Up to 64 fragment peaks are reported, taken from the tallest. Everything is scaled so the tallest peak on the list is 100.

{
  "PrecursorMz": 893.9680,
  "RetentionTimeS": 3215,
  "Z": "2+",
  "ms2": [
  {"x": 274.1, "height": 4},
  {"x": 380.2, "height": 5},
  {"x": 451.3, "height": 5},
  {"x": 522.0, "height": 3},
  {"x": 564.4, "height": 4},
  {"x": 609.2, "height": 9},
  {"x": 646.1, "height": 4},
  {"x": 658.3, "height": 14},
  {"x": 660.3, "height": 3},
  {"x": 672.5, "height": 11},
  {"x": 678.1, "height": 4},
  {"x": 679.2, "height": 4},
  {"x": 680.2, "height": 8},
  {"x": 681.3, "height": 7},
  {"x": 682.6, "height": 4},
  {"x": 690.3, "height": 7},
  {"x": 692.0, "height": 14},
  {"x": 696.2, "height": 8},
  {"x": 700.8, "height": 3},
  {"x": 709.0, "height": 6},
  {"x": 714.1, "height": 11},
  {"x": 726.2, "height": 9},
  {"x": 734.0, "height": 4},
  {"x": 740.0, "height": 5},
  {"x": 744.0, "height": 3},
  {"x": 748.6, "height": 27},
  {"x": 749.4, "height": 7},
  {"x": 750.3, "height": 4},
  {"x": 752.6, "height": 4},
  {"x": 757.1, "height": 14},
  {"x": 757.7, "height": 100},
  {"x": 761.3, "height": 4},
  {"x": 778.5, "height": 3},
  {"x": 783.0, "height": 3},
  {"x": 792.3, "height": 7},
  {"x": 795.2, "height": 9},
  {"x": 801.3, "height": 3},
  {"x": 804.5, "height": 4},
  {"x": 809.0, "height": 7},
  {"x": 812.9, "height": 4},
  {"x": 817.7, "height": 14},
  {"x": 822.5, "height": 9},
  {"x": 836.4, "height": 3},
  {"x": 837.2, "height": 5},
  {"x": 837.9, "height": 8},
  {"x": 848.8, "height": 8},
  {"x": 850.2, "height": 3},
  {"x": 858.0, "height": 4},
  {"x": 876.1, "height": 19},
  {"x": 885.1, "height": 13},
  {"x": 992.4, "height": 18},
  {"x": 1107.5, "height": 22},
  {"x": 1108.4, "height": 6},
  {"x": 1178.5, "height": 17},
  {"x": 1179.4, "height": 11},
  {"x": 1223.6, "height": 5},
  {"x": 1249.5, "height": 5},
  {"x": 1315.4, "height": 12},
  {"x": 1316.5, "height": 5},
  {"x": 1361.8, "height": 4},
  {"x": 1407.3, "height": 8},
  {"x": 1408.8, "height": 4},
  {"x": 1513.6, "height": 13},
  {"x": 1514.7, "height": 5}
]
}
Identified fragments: 274.1 -> b2, 380.2 -> y3, 451.3 -> y4, 564.4 -> y5, 609.2 -> b5, 658.3 -> y12 2+, 660.3 -> y6-H2O, 680.2 -> b6, 709.0 -> y13 2+, 748.6 -> y14-H2O 2+, 757.7 -> y14 2+, 792.3 -> y7, 795.2 -> b7, 817.7 -> b15 2+, 885.1 -> precursor-H2O 2+, 992.4 -> y9, 1107.5 -> y10, 1108.4 -> y10 M+1, 1178.5 -> y11, 1179.4 -> y11 M+1, 1223.6 -> b11, 1315.4 -> y12, 1316.5 -> y12 M+1, 1513.6 -> y14, 1514.7 -> y14 M+1
What it could be:
#1 LC(cam)PTHADSLNNLANIK(+6) (prob. 0.99)
Measured neutral mass: 1785.921 Da
Stretches of unproven order: L1-C2, S8-L9, N14-I15

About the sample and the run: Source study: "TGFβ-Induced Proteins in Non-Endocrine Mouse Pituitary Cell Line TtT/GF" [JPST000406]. Organism of origin: Mus musculus. Conditions of this sample: strain: TtT/GF; material: cultured cells; silac mix: vehicle (light) and SB431542 TGFβ receptor I inhibitor (heavy); fraction: fraction 15. Digested with trypsin. The instrument used was LTQ Orbitrap. Fragment tolerance: 0.5 m/z.